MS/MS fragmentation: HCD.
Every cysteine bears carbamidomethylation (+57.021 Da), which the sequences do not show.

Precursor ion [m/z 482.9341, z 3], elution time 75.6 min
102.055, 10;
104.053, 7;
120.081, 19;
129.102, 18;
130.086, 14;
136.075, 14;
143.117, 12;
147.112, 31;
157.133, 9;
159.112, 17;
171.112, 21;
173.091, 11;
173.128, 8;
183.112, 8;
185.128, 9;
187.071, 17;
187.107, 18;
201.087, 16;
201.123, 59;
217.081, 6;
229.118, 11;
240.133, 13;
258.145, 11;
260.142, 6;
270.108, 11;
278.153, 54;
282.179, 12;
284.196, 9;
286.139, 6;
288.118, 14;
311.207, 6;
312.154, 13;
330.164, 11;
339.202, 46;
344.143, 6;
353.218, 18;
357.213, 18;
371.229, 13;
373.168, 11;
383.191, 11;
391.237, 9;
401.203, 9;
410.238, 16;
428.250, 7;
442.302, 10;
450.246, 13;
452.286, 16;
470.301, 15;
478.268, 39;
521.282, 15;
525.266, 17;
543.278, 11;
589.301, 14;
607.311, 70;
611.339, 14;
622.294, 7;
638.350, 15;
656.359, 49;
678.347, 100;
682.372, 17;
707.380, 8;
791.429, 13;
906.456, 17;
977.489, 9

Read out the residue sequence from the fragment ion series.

The precursor's neutral mass is 1445.780 Da, given m/z 482.9341 and charge 3+.

y series from the C-terminal end, starting value H2O + H+ (19.018):
y1 147.112: +128.094 = K
y2 278.153: +131.041 = M
y3 391.237: +113.084 = L/I
y4 478.268: +87.031 = S
y5 607.311: +129.043 = E
y6 678.347: +71.036 = A
y7 791.429: +113.082 = L/I
y8 906.456: +115.027 = D
y9 977.489: +71.033 = A
End of the y ladder to MH+: 469.30 = an unassigned stretch

Stepping through the b ions from the N-terminus, beginning from a proton (1.007):
b2 171.112: +170.105 = a gap (could be A + V, or G + L/I, in either order)
b3 284.196: +113.084 = L/I
b4 371.229: +87.033 = S
b? 656.359: +285.130 = a gap (could be E + R, or V + W, in either order)

The complement of y 977.489 lies 99.08 from b 371.229: V

Sequence with mass gaps: {170.105}LSVADLAESLMK. L = Leu or Ile.

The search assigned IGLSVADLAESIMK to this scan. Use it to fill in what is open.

170.105 = IG (calculated 170.106)
The whole peptide comes to 1445.780 Da, against 1445.780 measured.

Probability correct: 0.99
Identified fragments:
y1+	147.112
y2+	278.153
y3+	391.237
y4+	478.268
y5+	607.311
y6+	678.347
y7+	791.429
y8+	906.456
y9+	977.489
b2+	171.112
b3+	284.196
b4+	371.229
b7+	656.359
y1-H2O+	129.102
y1-NH3+	130.086
y2-H2O+	260.142
y5-H2O+	589.301
b4-H2O+	353.218
b5-H2O+	452.286
b7-H2O+	638.350
a2+	143.117
internal LA-CO	157.133
internal SV-CO	159.112
internal AE-CO	173.091
internal LS-CO	173.128
internal LS-H2O	183.112
internal LA	185.128
internal AD	187.071
internal SV	187.107
internal AE	201.087
internal LS	201.123
internal ES	217.081
internal DL	229.118
internal GLS-H2O	240.133
internal GLS	258.145
internal AES-H2O	270.108
internal VAD	286.139
internal AES	288.118
internal ESI-H2O	312.154
internal ESI	330.164
internal GLSV	357.213
internal SVAD	373.168
internal LAES	401.203
imm(E)	102.055
imm(M)	104.053